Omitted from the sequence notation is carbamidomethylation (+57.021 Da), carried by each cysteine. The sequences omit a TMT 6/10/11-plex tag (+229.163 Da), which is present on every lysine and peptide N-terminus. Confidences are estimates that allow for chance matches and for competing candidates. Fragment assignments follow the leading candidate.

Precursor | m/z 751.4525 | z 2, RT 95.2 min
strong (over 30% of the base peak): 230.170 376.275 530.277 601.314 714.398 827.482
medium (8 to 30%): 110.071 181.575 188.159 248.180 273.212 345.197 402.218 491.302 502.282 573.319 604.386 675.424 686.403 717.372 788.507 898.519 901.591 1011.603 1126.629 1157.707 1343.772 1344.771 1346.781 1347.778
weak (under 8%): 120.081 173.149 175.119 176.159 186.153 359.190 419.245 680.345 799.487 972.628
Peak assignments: 376.275 is y(1) | 491.302 is y(2) | 604.386 is y(3) | 675.424 is y(4) | 788.507 is y(5) | 901.591 is y(6) | 972.628 is y(7) | 1157.707 is y(9) | 345.197 is b(1) | 402.218 is b(2) | 530.277 is b(3) | 601.314 is b(4) | 714.398 is b(5) | 827.482 is b(6) | 898.519 is b(7) | 1011.603 is b(8) | 1126.629 is b(9) | 502.282 is a(3) | 573.319 is a(4) | 686.403 is a(5) | 799.487 is a(6) | 230.170 is intact tag
Suggested sequence: N[Deamidated]GQALLALDK (prob. 0.99)
Modified residues: deamidation on N1
Formula: C61[13C]8H118N14[15N]2O20
Calculated mass: 1500.8917 Da
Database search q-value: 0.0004
Observed mass: 1500.890 Da

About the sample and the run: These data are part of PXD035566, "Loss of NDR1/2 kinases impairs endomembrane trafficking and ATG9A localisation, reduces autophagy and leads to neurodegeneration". Sample origin: Mus musculus. Sample conditions: strain: C57BL/6J background; material: hippocampus; time: postnatal day 20; extract: total proteome (phospho-enrichment flow-through), high-pH reversed-phase fraction; tmt mix: 5 control and 5 Ndr1/2 double knockout hippocampi; fraction: high-pH fraction 4. Digestion was done with trypsin. MS/MS on Orbitrap Eclipse, fragmentation by HCD.